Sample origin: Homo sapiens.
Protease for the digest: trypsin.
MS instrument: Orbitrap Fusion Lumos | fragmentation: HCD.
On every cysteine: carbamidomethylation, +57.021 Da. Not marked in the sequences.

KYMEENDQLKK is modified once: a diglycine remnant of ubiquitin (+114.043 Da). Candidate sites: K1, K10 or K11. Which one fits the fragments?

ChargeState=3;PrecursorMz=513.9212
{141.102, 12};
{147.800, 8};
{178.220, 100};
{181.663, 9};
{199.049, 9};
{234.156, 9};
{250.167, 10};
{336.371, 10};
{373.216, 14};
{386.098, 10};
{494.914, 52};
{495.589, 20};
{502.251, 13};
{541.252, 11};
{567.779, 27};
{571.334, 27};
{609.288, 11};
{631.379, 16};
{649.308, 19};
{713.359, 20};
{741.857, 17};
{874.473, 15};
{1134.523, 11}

K1 bears the modification, and the peptide is K(gg)YMEENDQLKK. Ion(s) y(9)^2 at 567.779, y(5) at 631.379 and y(10)^2 at 649.308: match for K1, no match for K10. Modification at K1 explains y(9)^2 at 567.779, y(5) at 631.379 and y(10)^2 at 649.308; modification at K11 does not.

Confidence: 99%
Ions assigned:
ion	m/z
y(5)	631.379
y(6)^2	373.216
y(7)	874.473
y(8)^2	502.251
y(9)^2	567.779
y(10)^2	649.308
y(4)-17^2	250.167